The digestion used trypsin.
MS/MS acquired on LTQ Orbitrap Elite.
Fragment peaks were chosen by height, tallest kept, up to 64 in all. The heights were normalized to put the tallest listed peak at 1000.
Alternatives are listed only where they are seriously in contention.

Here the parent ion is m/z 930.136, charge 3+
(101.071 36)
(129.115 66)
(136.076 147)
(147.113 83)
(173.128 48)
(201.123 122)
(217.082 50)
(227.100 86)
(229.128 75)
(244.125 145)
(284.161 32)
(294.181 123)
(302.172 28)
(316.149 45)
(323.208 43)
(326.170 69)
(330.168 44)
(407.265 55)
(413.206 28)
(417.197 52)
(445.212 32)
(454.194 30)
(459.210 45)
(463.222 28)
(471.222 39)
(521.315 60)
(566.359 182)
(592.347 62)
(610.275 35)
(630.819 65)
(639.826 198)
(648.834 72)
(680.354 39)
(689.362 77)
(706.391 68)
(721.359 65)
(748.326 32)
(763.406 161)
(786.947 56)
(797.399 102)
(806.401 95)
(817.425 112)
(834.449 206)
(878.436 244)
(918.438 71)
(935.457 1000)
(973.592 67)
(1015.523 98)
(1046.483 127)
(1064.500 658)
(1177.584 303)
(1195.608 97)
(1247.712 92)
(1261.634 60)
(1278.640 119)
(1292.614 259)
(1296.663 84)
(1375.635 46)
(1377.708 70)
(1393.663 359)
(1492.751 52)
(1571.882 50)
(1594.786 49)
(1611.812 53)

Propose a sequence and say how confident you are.
1) QDGGIIHLPTYTVTDLEGN(deam)GNANLFK: 90%

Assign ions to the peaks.
a1 (101.071) | immonium Y (136.076) | y1 (147.113) | internal-TV-CO (173.128) | internal-TV (201.123) | internal-TD (217.082) | internal-TVT-H2O (284.161) | y2 (294.181) | internal-TVT (302.172) | internal-VTD (316.149) | internal-TDL (330.168) | y3 (407.265) | internal-TVTD (417.197) | b5-NH3 (454.194) | internal-TDLE (459.210) | internal-PTYT (463.222) | b5 (471.222) | y4 (521.315) | y5 (592.347) | b12-H2O²⁺ (639.826) | b12²⁺ (648.834) | y6-NH3 (689.362) | y6 (706.391) | b7 (721.359) | y7 (763.406) | y15²⁺ (797.399) | b15²⁺ (806.401) | b8-NH3 (817.425) | b8 (834.449) | y8 (878.436) | y9-NH3 (918.438) | y9 (935.457) | b10-NH3 (1015.523) | y10-H2O (1046.483) | y10 (1064.500) | y11 (1177.584) | b11 (1195.608) | b12-H2O (1278.640) | y12 (1292.614) | b12 (1296.663) | y13-H2O (1375.635) | b13-H2O (1377.708) | y13 (1393.663) | y14 (1492.751) | b15-NH3 (1594.786) | b15 (1611.812)

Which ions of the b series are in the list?
b5, b7, b8, b11, b12 and b15.